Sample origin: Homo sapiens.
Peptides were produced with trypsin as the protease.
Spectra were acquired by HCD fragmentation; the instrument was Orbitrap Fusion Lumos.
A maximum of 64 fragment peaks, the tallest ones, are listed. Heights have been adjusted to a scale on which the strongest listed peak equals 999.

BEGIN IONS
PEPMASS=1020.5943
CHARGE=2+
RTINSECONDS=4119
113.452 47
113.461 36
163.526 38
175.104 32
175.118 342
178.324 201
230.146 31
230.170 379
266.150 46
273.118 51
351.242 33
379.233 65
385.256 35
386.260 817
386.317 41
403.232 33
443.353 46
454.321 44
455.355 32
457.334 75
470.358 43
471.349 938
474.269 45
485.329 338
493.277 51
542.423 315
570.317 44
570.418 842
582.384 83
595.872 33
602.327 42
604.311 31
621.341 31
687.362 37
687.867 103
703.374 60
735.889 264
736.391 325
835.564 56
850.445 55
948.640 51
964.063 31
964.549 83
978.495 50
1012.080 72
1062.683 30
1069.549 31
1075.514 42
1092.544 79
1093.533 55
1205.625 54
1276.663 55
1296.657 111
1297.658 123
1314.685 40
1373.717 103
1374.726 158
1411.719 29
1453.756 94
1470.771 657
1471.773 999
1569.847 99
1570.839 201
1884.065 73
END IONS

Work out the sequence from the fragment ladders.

In neutral form, the 2+ precursor at m/z 1020.5943 has a mass of 2039.174 Da.

Reading the y ions from the C-terminus, with water plus a proton (19.018) as the start:
y1 175.118: +156.100 = R
y3 403.232: +228.114 = a gap, perhaps D + L/I, or E + V
y4 474.269: +71.037 = A
y5 602.327: +128.058 = Q
y6 703.374: +101.047 = T
y7 850.445: +147.071 = F
y8 978.495: +128.050 = Q
y9 1092.544: +114.049 = N
y10 1205.625: +113.081 = L/I
y11 1276.663: +71.038 = A
y12 1373.717: +97.054 = P
y13 1470.771: +97.054 = P
y14 1569.847: +99.076 = V
End of the y ladder to MH+: 470.33 = a gap, perhaps K(+229.16) + L/I

b-ion ladder, read starting at the N-terminus, from a single proton (1.007):
b2 471.349: +470.342 = a gap, perhaps K(+229.16) + L/I
b3 570.418: +99.069 = V
b(n) 835.564: +265.146 = a gap (residues unknown)
b(n) 948.640: +113.076 = L/I
b(n) 1062.683: +114.043 = N

Sequence with mass gaps: [470.342 Da]VPPALNQFTQA[228.114 Da]R. L = Leu or Ile.

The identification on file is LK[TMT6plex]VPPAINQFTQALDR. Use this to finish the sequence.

The gap of 470.342 is LK[TMT6plex], calculated 470.342.
The gap of 228.114 is LD, calculated 228.111.
Whole peptide: calculated 2039.173 Da, measured 2039.174.

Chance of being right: 99%
Peaks accounted for: 175.12 y1 | 230.17 tag ion | 266.15 PPA internal | 273.12 y2-NH3 | 379.23 PPAI internal | 403.23 y3 | 443.35 a2 | 454.32 b2-NH3 | 457.33 K[TMT6plex]V internal | 471.35 b2 | 474.27 y4 | 493.28 PPAIN internal | 542.42 a3 | 570.42 b3 | 595.87 b9++ | 602.33 y5 | 687.36 y12++ | 703.37 y6 | 735.89 y13++ | 736.39 y13++ 13C | 835.56 b6 | 850.45 y7 | 948.64 b7 | 964.06 y15++ | 978.50 y8 | 1012.08 precursor-NH3++ | 1062.68 b8 | 1075.51 y9-NH3 | 1092.54 y9 | 1205.63 y10 | 1276.66 y11 | 1373.72 y12 | 1374.73 y12 13C | 1453.76 y13-NH3 | 1470.77 y13 | 1471.77 y13 13C | 1569.85 y14